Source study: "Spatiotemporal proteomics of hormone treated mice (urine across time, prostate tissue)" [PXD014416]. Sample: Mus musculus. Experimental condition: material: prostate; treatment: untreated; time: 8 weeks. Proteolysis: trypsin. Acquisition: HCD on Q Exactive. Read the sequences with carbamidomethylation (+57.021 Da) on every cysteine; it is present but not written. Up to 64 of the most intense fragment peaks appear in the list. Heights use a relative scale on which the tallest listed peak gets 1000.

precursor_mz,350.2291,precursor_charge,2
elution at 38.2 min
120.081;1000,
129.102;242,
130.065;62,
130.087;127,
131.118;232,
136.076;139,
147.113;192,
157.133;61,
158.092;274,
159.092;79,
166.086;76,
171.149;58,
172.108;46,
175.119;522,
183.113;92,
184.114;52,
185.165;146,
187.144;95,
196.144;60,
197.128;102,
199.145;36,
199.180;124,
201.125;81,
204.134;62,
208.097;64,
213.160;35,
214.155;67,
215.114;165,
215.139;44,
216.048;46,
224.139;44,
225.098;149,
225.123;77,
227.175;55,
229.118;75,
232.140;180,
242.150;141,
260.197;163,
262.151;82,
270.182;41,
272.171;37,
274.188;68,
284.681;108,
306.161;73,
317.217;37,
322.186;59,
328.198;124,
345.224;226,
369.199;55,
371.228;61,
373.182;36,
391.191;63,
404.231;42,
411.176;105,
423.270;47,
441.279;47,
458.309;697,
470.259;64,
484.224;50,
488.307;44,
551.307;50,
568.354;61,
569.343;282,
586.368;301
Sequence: LAGLIGR [40%]; LAGLLGR [40%]; IGAALVR [5%]; LAGLGLR [5%]
Observed mass: 698.444 Da
Fragment annotation for the leading candidate:
157.133	a2
158.092	y1-NH3
175.119	y1
214.155	a3
215.114	y2-NH3
224.139	b3-H2O
232.140	y2
242.150	b3
328.198	y3-NH3
345.224	y3
441.279	y4-NH3
458.309	y4
569.343	y6-NH3
586.368	y6